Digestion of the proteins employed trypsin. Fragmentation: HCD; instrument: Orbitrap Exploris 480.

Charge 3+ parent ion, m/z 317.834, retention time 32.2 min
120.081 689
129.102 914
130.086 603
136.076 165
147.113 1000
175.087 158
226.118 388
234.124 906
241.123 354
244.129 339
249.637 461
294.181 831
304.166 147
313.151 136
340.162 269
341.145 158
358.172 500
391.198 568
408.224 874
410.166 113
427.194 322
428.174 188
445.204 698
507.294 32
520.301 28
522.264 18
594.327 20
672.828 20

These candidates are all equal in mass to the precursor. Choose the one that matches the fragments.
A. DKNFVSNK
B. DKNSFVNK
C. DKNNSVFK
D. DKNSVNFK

Answer: D

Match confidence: confident
Explained peaks: 120.081 (Imm-F), 129.102 (y1-H2O), 130.086 (y1-NH3), 147.113 (y1), 226.118 (b2-H2O), 244.129 (b2), 294.181 (y2), 340.162 (b3-H2O), 341.145 (b3-NH3), 358.172 (b3), 391.198 (y3-NH3), 408.224 (y3), 427.194 (b4-H2O), 428.174 (b4-NH3), 445.204 (b4), 507.294 (y4), 594.327 (y5)